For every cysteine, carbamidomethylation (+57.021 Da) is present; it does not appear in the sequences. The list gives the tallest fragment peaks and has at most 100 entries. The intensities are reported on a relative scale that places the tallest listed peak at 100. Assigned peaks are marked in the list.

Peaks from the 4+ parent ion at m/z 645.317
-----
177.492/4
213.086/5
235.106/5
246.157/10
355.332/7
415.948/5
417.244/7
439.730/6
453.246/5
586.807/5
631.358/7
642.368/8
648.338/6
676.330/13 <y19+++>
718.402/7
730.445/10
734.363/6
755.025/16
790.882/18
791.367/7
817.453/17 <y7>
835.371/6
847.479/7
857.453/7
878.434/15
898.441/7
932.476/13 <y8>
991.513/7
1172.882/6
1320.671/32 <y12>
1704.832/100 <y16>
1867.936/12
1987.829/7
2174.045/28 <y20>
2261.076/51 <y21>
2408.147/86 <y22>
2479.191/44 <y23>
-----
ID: VAFSFQGHPEASPGPHDVAPLFDR
Confidence: high, 90%
Not ruled out: none
Formula: C118H168N32O34; Theoretical neutral mass: 2577.2401 Da; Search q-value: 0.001; Source protein: Carbamoyl phosphate synthase small chain (carA, P38098); Residues: 346-369; Species: Pseudomonas aeruginosa; Observed mass: 2577.239 Da

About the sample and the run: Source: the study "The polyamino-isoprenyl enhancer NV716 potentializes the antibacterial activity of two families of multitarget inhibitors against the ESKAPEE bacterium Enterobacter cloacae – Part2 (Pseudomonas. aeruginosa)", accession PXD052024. organism=Pseudomonas aeruginosa BWHPSA046. Sample details: strain: PAO1; material: total cell lysate; extract: streptavidin enrichment of desthiobiotin-clicked proteins. enzyme=trypsin. MS instrument: Q Exactive Plus. Fragments with a clear isotope pattern were recalculated as singly charged ions.